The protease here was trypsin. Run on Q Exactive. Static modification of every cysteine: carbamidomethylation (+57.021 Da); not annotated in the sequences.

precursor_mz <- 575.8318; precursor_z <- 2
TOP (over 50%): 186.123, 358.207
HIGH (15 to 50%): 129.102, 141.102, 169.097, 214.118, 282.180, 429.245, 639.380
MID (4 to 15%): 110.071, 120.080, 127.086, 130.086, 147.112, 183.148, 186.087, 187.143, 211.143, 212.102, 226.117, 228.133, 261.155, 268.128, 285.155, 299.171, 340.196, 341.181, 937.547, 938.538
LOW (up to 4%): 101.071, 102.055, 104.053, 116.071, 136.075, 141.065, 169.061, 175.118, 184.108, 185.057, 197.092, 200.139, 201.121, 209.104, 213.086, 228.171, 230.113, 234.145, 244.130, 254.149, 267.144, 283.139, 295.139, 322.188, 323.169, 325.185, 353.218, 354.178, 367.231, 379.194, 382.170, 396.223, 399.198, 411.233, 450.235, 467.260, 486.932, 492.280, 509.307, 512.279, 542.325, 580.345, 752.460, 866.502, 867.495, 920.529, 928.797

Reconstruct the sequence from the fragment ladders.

At charge 2+, a precursor m/z of 575.8318 gives a neutral mass of 1149.649 Da.

y series, read from the C-terminus, starting from water plus a proton (19.018):
y1 147.112: +128.094 = K
y2 261.155: +114.043 = N
y3 358.207: +97.052 = P
y4 429.245: +71.038 = A
y5 542.325: +113.080 = L/I
y6 639.380: +97.055 = P
y7 752.460: +113.080 = L/I
y8 866.502: +114.042 = N
y9 937.547: +71.045 = A
From: last y ion; to: whole peptide (MH+); difference: 213.11 = possibly G + R, or N + V (order not shown)

b ions read from the N-terminal end; the starting point is a proton (1.007):
b2 214.118: +213.111 = possibly G + R, or N + V (order not shown)
b3 285.155: +71.037 = A
b4 399.198: +114.043 = N
b5 512.279: +113.081 = L/I

Together the steps give {213.111}ANLPLAPNK, with each open stretch written as its mass. Read L as L or I.

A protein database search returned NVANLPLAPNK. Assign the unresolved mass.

213.111 Da is NV, whose residues add up to 213.111.
Peptide mass: 1149.651 Da (calculated).

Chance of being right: 99%
Identified fragments: {"y1-H2O": 129.102, "y1-NH3": 130.086, "int AP-CO": 141.102, "y1": 147.112, "int AP": 169.097, "int LP-CO": 183.148, "int PN-CO": 184.108, "int AN": 186.087, "a2": 186.123, "b2-NH3": 197.092, "int NL-CO": 200.139, "int LP": 211.143, "int PN": 212.102, "b2": 214.118, "int NL": 228.133, "y2-NH3": 244.130, "y2": 261.155, "b3-H2O": 267.144, "b3-NH3": 268.128, "int PLA": 282.180, "int APN": 283.139, "b3": 285.155, "int ANL": 299.171, "int NLP": 325.185, "y3-H2O": 340.196, "y3-NH3": 341.181, "y3": 358.207, "b4-NH3": 382.170, "int ANLP": 396.223, "b4": 399.198, "y4-H2O": 411.233, "y4": 429.245, "b5": 512.279, "y5": 542.325, "y6": 639.380, "y7": 752.460, "y8": 866.502, "y9": 937.547}